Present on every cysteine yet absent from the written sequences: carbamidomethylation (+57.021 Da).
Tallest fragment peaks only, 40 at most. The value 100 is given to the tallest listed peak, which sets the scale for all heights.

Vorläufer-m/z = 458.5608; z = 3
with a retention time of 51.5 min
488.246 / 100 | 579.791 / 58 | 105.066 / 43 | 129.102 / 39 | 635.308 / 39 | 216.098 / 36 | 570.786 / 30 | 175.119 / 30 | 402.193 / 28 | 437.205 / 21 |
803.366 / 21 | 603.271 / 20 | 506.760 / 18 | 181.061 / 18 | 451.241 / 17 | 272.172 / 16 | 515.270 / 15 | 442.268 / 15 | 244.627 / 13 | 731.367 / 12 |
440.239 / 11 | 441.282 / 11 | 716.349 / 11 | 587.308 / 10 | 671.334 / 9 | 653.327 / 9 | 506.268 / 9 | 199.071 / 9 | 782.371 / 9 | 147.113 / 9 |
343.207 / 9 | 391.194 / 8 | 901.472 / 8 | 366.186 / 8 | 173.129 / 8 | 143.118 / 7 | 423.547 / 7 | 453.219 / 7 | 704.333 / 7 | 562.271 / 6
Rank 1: SQEQGLKDPSER
Probability: 0.99
Could also be: -
Modifications: none
Monoisotopic mass: 1372.6583 Da
Error: +1.7 ppm
Matched intensity: 56%
Backbone bonds with an ion: 8 of 11
Order not fixed by the main ion series: S1-Q2, G5-L6, S10-E11
Peak annotations:
175.119  y1
199.071  b2-NH3
216.098  b2
244.627  y4²⁺
366.186  y6²⁺
391.194  y3
451.241  y8²⁺
488.246  y4
506.268  y9-H2O²⁺
506.760  y9-NH3²⁺
515.270  y9²⁺
570.786  y10-H2O²⁺
579.791  y10²⁺
603.271  y5
635.308  y11-NH3²⁺
731.367  y6
901.472  y8

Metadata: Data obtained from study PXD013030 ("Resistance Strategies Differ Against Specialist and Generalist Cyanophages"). Sample details: organism: Synechococcus; treatment: cyanophage infection. The peptides come from proteins digested with trypsin. Spectra from Q Exactive, fragmentation method HCD.